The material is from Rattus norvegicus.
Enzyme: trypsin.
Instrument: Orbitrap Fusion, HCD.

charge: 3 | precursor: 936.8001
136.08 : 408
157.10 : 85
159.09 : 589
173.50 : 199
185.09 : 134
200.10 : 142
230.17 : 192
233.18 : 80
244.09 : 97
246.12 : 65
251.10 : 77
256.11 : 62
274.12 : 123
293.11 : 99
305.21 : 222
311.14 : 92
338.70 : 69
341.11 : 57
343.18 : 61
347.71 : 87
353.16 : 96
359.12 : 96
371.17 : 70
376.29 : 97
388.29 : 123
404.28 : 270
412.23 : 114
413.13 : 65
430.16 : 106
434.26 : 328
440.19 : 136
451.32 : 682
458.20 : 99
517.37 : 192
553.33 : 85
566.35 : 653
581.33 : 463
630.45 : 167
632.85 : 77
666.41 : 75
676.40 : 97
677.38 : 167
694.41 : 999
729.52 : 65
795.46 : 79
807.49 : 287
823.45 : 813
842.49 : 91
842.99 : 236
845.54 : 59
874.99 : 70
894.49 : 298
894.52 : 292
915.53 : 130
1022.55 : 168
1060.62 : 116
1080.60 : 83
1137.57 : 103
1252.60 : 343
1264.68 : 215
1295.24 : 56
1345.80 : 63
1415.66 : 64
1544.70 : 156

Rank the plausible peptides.
(tmtpro)-EFLEAQDDYEPSWSLQDK(tmtpro) - 0.99

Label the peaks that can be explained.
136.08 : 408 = immonium Y
157.10 : 85 = internal-PS-CO
159.09 : 589 = immonium W
173.50 : 199 = ?
185.09 : 134 = internal-PS
200.10 : 142 = internal-AQ
230.17 : 192 = ?
233.18 : 80 = ?
244.09 : 97 = internal-QD
246.12 : 65 = internal-SW-CO
251.10 : 77 = ?
256.11 : 62 = internal-SW-H2O
274.12 : 123 = internal-SW
293.11 : 99 = internal-YE
305.21 : 222 = tag ion
311.14 : 92 = ?
338.70 : 69 = y3-H2O 2+
341.11 : 57 = ?
343.18 : 61 = ?
347.71 : 87 = y3 2+
353.16 : 96 = internal-PSW-H2O
359.12 : 96 = internal-QDD
371.17 : 70 = internal-PSW
376.29 : 97 = ?
388.29 : 123 = ?
404.28 : 270 = ?
412.23 : 114 = ?
413.13 : 65 = ?
430.16 : 106 = internal-AQDD
434.26 : 328 = b1
440.19 : 136 = ?
451.32 : 682 = y1
458.20 : 99 = internal-PSWS
517.37 : 192 = ?
553.33 : 85 = a2
566.35 : 653 = y2
581.33 : 463 = b2
630.45 : 167 = ?
632.85 : 77 = y8 2+
666.41 : 75 = a3
676.40 : 97 = b3-H2O
677.38 : 167 = y3-NH3
694.41 : 999 = b3
729.52 : 65 = ?
795.46 : 79 = a4
807.49 : 287 = y4
823.45 : 813 = b4
842.49 : 91 = ?
842.99 : 236 = ?
845.54 : 59 = ?
874.99 : 70 = ?
894.49 : 298 = b5
894.52 : 292 = y5
915.53 : 130 = ?
1022.55 : 168 = b6
1060.62 : 116 = ?
1080.60 : 83 = y6
1137.57 : 103 = b7
1252.60 : 343 = b8
1264.68 : 215 = y8
1295.24 : 56 = ?
1345.80 : 63 = ?
1415.66 : 64 = b9
1544.70 : 156 = b10
Likely also present: (tmtpro)-VLIVSEDPELPYM(ox)RPPLSK(tmtpro) (3+, m/z 936.53): b2 517.37, b3 630.45, b4 729.52, y5 845.54, b7 1060.62